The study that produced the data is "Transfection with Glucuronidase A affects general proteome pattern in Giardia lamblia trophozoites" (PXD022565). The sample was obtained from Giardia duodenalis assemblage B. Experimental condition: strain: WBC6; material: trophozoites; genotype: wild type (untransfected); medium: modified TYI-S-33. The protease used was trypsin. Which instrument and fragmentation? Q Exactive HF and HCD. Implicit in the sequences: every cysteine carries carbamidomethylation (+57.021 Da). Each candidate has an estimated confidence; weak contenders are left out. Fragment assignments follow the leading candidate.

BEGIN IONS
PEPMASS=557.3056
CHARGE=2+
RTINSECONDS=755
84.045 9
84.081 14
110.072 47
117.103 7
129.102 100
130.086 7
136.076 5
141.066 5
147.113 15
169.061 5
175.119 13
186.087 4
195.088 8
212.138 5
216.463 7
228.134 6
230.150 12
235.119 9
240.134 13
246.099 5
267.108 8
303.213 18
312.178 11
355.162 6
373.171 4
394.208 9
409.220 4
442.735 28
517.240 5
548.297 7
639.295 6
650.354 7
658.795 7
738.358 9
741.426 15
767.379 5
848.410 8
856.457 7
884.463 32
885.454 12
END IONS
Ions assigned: 147.113 y1 +K, 650.354 y5, 394.208 y6^2 +H, 884.463 y7 +P, 442.735 y7^2, 230.150 b2 +TK, 129.102 y1-H2O, 130.086 y1-NH3, 212.138 b2-H2O, 548.297 parent-H2O^2, 738.358 internal PHQEFV, 84.045 Imm-E-H2O, 84.081 Imm-K-NH3, 110.072 Imm-H
ID: TKPHQEFVK, almost certain, 99%
PTMs: none | Calculated mass: 1112.5978 Da | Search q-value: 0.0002 | Observed mass: 1112.597 Da